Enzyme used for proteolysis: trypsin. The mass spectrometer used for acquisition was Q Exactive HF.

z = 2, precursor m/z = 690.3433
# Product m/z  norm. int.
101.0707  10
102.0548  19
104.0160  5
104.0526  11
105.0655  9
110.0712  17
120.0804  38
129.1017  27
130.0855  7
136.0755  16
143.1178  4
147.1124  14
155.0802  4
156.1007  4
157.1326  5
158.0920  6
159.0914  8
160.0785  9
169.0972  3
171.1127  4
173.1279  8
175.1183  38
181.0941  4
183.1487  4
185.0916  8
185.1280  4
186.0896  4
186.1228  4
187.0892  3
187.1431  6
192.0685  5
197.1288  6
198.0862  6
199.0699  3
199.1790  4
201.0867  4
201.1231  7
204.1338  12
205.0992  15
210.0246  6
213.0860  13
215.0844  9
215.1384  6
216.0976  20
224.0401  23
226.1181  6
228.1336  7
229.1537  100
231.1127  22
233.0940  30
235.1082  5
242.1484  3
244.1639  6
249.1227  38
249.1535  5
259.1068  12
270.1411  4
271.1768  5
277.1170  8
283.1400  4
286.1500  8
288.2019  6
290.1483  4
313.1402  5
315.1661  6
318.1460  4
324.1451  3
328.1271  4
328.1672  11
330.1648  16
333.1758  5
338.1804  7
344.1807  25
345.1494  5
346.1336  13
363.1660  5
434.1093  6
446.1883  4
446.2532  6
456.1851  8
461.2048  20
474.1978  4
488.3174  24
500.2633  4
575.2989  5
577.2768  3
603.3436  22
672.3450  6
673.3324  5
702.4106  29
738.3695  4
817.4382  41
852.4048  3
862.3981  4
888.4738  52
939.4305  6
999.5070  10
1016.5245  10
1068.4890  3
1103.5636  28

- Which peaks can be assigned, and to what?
  imm. Q: 101.07
a1: 102.05
imm. F: 120.08
y1-NH3: 158.09
y1: 175.12
a2: 249.12
b2-H2O: 259.11
y2-NH3: 271.18
b2: 277.12
y2: 288.20
internal FSQ: 363.17
b4-H2O: 474.20
y4: 488.32
y5: 603.34
y6: 702.41
y7: 817.44
y8: 888.47
y9-NH3: 999.51
y9: 1016.52
y10: 1103.56

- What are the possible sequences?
  EFSQADVDSLLR (near certain)